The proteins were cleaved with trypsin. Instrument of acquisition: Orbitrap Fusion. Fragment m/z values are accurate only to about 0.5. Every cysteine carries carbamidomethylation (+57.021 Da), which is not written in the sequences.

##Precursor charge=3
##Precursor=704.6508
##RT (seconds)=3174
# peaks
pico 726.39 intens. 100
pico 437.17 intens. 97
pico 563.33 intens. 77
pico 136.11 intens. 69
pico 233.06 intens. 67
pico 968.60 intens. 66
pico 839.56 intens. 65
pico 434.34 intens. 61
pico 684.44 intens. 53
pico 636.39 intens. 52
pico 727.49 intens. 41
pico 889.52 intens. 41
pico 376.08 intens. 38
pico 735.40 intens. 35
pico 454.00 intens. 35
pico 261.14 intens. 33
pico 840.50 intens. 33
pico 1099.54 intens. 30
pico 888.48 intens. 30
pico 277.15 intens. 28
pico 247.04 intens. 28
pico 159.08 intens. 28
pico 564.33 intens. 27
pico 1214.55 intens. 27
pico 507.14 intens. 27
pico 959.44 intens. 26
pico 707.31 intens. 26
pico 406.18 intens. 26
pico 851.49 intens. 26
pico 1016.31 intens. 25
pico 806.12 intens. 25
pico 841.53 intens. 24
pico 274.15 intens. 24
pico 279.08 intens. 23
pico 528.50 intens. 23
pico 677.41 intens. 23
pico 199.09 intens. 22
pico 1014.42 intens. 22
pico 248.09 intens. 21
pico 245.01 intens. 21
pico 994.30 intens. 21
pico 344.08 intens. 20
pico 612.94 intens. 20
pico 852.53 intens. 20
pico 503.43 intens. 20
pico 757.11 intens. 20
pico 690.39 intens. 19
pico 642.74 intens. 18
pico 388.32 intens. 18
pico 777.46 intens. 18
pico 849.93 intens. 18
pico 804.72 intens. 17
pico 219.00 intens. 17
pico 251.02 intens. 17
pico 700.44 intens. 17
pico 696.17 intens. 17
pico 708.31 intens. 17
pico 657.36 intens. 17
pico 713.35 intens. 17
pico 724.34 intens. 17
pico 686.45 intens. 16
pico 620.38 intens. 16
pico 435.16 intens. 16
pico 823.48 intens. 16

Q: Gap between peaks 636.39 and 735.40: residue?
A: The distance between the peaks is 99.01, which fits the residue mass of valine (V), 99.07.

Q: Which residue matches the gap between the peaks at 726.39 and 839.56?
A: Spacing 113.17 -> leucine or isoleucine (L/I), residue mass 113.08.

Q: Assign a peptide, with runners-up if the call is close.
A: FIMDEVYDMELYEWTK
Chance of being right: 0.99

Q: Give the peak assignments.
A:
434.34 → y3
563.33 → y4
726.39 → y5
839.56 → y6
968.60 → y7
1099.54 → y8
1214.55 → y9
261.14 → b2
636.39 → b5
735.40 → b6
233.06 → a2
507.14 → b4 or b8++
136.11 → imm(Y)
159.08 → imm(W)
435.16 → y3 M+1
564.33 → y4 M+1
727.49 → y5 M+1
840.50 → y6 M+1

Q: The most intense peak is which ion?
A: m/z 726.39 is identified as y5, representing the last 5 residues (YEWTK), charge 1+.